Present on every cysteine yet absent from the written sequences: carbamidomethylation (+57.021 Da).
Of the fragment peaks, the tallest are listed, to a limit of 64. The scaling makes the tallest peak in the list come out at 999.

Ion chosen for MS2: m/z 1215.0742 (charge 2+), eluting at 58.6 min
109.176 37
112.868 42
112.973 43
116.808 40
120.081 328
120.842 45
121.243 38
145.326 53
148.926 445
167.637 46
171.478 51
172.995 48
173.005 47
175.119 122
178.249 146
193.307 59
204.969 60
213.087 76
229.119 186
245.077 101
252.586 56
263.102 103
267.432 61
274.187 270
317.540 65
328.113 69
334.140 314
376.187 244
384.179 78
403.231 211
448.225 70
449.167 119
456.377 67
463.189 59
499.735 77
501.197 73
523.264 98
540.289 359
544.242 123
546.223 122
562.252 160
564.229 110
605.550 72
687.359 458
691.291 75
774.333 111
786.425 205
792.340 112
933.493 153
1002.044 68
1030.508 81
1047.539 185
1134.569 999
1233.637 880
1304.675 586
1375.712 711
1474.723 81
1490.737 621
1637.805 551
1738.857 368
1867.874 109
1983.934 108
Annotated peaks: y_1 at 175.119, y_2 at 274.187, y_3 at 403.231, y_4 at 540.289, y_5 at 687.359, y_6 at 786.425, y_7 at 933.493, y_8 at 1047.539, y_9 at 1134.569, y_10 at 1233.637, y_11 at 1304.675, y_12 at 1375.712, y_13 at 1490.737, y_14 at 1637.805, y_15 at 1738.857, b_2 at 229.119, b_3 at 376.187, b_5 at 562.252, b_6 at 691.291, b_7 at 792.340, y_4-NH3 at 523.264, y_8-NH3 at 1030.508, b_5-H2O at 544.242, b_7-H2O at 774.333, internal DE at 245.077, internal DF at 263.102, internal DFA at 334.140, internal DFAD at 449.167, immonium F at 120.081
Potential peptides: {"LDFADETFDAAVSNFVFHEVR": 0.99}
Modified residues: none
Formula: C111H157N27O35
Calculated mass: 2428.1335 Da
Precursor mass error: +0.1 ppm
Cleavages seen: 18 of 20
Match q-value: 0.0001
Precursor neutral mass: 2428.134 Da
Order not fixed by the main ion series: L1-D2, A4-D5

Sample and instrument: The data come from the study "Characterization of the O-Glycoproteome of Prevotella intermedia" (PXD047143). The biological source of the sample is Prevotella intermedia ATCC 25611 = DSM 20706. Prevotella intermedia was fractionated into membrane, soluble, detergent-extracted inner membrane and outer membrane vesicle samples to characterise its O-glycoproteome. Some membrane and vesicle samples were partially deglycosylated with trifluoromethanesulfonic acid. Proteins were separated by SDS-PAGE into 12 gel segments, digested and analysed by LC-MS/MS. Experimental condition: strain: ATCC 25611. Digestion protease: trypsin. The peptides were measured on Orbitrap Fusion Lumos.